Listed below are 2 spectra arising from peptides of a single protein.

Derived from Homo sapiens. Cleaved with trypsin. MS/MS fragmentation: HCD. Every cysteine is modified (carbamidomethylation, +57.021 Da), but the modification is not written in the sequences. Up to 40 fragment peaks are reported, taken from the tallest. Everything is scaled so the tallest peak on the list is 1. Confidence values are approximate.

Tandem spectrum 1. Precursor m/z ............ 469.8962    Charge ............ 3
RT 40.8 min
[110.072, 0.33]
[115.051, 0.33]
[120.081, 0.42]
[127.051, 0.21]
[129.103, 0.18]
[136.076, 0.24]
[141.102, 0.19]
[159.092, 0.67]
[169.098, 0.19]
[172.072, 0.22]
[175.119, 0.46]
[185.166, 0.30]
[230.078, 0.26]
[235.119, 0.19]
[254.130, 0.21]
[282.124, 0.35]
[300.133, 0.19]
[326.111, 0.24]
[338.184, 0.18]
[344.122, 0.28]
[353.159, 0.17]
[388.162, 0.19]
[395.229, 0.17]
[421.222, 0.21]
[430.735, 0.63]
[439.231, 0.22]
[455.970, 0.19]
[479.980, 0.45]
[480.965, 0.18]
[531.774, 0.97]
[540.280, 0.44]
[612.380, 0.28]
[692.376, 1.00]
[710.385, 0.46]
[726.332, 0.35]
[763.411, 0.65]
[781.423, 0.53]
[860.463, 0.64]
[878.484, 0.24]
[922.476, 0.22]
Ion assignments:
* 115.051 = b2
* 136.076 = imm Y
* 141.102 = internal-PA-CO
* 159.092 = imm W
* 169.098 = internal-PA
* 172.072 = b3
* 175.119 = y1
* 230.078 = internal-GGD
* 326.111 = b5-H2O
* 338.184 = y2
* 344.122 = b5
* 421.222 = y3-H2O
* 430.735 = y8-H2O++
* 439.231 = y3
* 540.280 = y4
* 692.376 = y6-H2O
* 710.385 = y6
* 763.411 = y7-H2O
* 781.423 = y7
* 860.463 = y8-H2O
* 878.484 = y8
Matches:
#1 GGGGDWPAGLTTYR (very strong)

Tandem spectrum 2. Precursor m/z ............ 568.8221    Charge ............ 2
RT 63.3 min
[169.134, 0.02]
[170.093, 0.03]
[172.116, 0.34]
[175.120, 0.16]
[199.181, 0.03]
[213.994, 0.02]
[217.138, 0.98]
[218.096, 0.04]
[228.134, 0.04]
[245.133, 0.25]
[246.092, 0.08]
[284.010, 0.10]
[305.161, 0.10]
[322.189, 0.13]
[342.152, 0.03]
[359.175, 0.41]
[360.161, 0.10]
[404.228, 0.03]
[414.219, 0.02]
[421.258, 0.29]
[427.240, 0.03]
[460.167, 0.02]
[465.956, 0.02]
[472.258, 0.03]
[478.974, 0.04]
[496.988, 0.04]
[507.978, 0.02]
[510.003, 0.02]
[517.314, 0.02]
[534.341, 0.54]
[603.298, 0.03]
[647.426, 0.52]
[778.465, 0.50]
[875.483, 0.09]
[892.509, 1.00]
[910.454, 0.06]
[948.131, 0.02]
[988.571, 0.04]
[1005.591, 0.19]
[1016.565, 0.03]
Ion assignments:
* 175.120 = y1
* 217.138 = a2
* 218.096 = internal-NM-CO
* 228.134 = internal-LN
* 245.133 = b2
* 246.092 = internal-NM
* 305.161 = y2-NH3
* 322.189 = y2
* 342.152 = b3-NH3
* 359.175 = b3
* 404.228 = y3-NH3
* 421.258 = y3
* 472.258 = internal-LNML
* 517.314 = y4-NH3
* 534.341 = y4
* 603.298 = b5
* 647.426 = y5
* 778.465 = y6
* 875.483 = y7-NH3
* 892.509 = y7
* 988.571 = y8-NH3
* 1005.591 = y8
Matches:
#1 MLNMLIVFR (very strong)

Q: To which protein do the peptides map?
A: Two pore channel protein 2 (TPCN2, Q8NHX9).

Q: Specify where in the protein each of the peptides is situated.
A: GGGGDWPAGLTTYR (17-30), MLNMLIVFR (546-554).

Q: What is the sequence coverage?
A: Of the 752 residues in the protein, the peptides cover 23, or 3%.